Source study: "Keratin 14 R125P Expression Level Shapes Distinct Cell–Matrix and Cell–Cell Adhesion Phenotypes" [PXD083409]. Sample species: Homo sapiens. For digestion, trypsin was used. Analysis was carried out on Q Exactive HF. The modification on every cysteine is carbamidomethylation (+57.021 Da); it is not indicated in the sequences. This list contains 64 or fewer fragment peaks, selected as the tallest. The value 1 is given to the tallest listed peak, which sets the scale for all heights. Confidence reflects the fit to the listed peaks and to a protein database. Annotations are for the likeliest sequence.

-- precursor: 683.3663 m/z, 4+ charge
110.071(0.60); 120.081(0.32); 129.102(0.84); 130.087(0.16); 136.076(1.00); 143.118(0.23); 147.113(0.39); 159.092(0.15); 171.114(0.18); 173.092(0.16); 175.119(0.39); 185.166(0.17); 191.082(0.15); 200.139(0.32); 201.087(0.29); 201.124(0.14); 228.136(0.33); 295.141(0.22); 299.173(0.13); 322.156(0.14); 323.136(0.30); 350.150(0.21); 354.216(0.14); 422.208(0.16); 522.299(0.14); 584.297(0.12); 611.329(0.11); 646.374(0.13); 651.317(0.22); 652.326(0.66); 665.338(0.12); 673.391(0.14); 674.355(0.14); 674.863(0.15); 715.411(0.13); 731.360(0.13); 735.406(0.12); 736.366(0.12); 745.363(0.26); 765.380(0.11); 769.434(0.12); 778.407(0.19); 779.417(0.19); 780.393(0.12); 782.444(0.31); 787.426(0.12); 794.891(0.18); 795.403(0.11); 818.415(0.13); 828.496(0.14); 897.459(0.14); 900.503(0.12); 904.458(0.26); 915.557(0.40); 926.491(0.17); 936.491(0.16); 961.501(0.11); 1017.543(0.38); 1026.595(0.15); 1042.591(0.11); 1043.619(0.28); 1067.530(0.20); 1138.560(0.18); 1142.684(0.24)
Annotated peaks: 110.07 Imm-H; 129.10 y1-H2O; 130.09 y1-NH3; 147.11 y1; 200.14 b2; 228.14 GAV internal; 299.17 QGL internal; 323.14 PD[Dehydrated]GA internal; 422.21 b14+++; 522.30 y9++; 584.30 b13++; 646.37 y5; 735.41 b7; 745.36 b17++; 782.44 y15++; 794.89 b18++; 915.56 y8; 926.49 y19++; 936.49 b10; 961.50 y20-NH3++; 1026.60 y9-NH3; 1043.62 y9; 1142.68 y10
Top candidate: KALHEGVGSGSGSPD[Dehydrated]GAVVQGLVEKLEK (very low, 35%)